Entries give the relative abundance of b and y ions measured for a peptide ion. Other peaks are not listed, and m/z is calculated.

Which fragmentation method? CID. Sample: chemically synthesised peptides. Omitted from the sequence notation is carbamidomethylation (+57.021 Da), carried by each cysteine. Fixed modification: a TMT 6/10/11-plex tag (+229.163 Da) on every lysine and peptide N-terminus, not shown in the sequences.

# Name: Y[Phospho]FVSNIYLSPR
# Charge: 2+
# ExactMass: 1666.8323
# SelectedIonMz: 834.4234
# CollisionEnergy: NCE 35
#m/z|интенсивность|отнесение
272.172|270|y(2)
359.204|440|y(3)
472.288|280|y(4)
473.200|400|b(1)
475.259|20|y(8)^2
524.793|40|y(9)^2
620.268|290|b(2)
635.351|939|y(5)
719.337|589|b(3)
748.435|420|y(6)
806.369|170|b(4)
862.478|340|y(7)
920.412|619|b(5)
949.510|669|y(8)
1033.496|999|b(6)
1048.579|420|y(9)
1195.647|569|y(10)
1196.559|919|b(7)
1309.643|679|b(8)
1396.675|60|b(9)
1493.728|130|b(10)

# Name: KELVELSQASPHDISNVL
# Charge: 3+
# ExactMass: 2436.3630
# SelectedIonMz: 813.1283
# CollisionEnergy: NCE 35
#m/z|интенсивность|отнесение
358.739|91|b(2)^2
415.281|91|b(3)^2
464.815|182|b(4)^2
529.337|318|b(5)^2
545.329|45|y(5)
585.879|318|b(6)^2
587.428|136|b(1)
629.395|318|b(7)^2
634.318|91|y(12)^2
660.356|409|y(6)
690.859|136|y(13)^2
693.424|590|b(8)^2
716.471|136|b(2)
728.942|999|b(9)^2
755.381|136|y(14)^2
772.458|999|b(10)^2
797.415|182|y(7)
820.985|45|b(11)^2
889.514|318|b(12)^2
894.468|227|y(8)
928.623|91|b(4)
947.028|318|b(13)^2
981.500|182|y(9)
1003.570|363|b(14)^2
1047.086|182|b(15)^2
1052.537|91|y(10)
1057.666|91|b(5)
1104.107|636|b(16)^2
1153.641|227|b(17)^2
1170.750|45|b(6)
1267.628|91|y(12)

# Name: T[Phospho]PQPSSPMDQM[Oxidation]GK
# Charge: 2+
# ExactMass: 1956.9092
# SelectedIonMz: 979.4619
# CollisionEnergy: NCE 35
#m/z|интенсивность|отнесение
376.276|70|y(1)
411.184|599|b(1)
433.297|40|y(2)
580.333|20|y(3)
636.296|400|b(3)
661.818|70|y(10)^2
708.391|350|y(4)
725.847|280|y(11)^2
733.348|30|b(4)
774.373|110|y(12)^2
820.380|30|b(5)
823.418|60|y(5)
907.412|170|b(6)
954.459|30|y(6)
1051.511|200|y(7)
1135.506|20|b(8)
1138.543|90|y(8)
1225.575|10|y(9)
1250.533|350|b(9)
1322.628|519|y(10)
1378.591|20|b(10)
1525.627|10|b(11)
1547.740|999|y(12)

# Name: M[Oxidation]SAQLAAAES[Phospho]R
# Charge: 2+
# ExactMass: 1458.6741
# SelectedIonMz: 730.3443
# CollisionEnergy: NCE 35
#m/z|интенсивность|отнесение
342.117|500|y(2)
377.206|410|b(1)
399.181|40|y(7)^2
463.211|110|y(8)^2
464.238|180|b(2)
471.160|250|y(3)
498.729|30|y(9)^2
535.275|260|b(3)
542.197|679|y(4)
613.234|899|y(5)
663.333|709|b(4)
684.271|999|y(6)
776.417|749|b(5)
797.355|420|y(7)
847.455|949|b(6)
918.492|829|b(7)
925.414|150|y(8)
989.529|599|b(8)
996.451|180|y(9)
1083.483|270|y(10)
1118.571|889|b(9)
1285.570|130|b(10)

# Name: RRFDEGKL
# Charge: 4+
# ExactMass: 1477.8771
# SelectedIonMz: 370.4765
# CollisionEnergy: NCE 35
#m/z|интенсивность|отнесение
132.102|20|y(1)
181.462|10|b(2)^3
230.485|50|b(3)^3
245.184|100|y(2)^2
268.827|999|b(4)^3
271.690|20|b(2)^2
311.842|80|b(5)^3
330.849|200|b(6)^3
338.216|120|y(4)^2
345.224|40|b(3)^2
402.738|60|b(4)^2
449.935|290|b(7)^3
467.259|10|b(5)^2
489.360|30|y(2)
495.770|30|b(6)^2
546.381|50|y(3)
547.314|10|y(7)^2
675.424|110|y(4)